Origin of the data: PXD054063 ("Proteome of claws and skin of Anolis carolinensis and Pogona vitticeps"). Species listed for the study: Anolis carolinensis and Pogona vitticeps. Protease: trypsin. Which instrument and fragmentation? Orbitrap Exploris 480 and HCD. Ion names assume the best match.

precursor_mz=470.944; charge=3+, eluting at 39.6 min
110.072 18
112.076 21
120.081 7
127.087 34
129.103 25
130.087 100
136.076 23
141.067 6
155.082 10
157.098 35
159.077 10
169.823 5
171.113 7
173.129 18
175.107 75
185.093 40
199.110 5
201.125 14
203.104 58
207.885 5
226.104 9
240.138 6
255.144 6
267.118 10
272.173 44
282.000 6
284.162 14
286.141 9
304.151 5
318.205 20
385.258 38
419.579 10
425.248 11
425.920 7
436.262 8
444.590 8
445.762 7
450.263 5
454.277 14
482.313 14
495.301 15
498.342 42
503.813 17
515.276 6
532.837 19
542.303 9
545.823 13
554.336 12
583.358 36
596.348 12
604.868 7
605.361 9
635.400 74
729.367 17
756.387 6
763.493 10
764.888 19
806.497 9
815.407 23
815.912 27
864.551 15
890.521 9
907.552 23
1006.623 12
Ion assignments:
y2 +PR 272.173
y3 +L 385.258
y4 +I 498.342
y5 +H 635.400
y5²⁺ 318.205
y6 +K(carb) 806.497
y7 +T 907.552
y7²⁺ 454.277
y8 +V 1006.623
y8²⁺ 503.813
y9²⁺ +T 554.336
y10²⁺ +T 604.868
b2 +TT 203.104
b3 +T 304.151
y2-NH3 255.144
y7-NH3 890.521
y7-NH3²⁺ 445.762
y8-NH3²⁺ 495.301
y9-NH3²⁺ 545.823
y10-NH3²⁺ 596.348
b2-H2O 185.093
b3-H2O 286.141
a2 175.107
int TV-CO 173.129
int TV 201.125
Imm-H 110.072
Shortlist:
* TTTTVTK(carb)HILPR	90%
Modifications: carbamylation on K7
Chemical formula: C61H107N19O19
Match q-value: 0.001
Order not fixed by the main ion series: P11-R12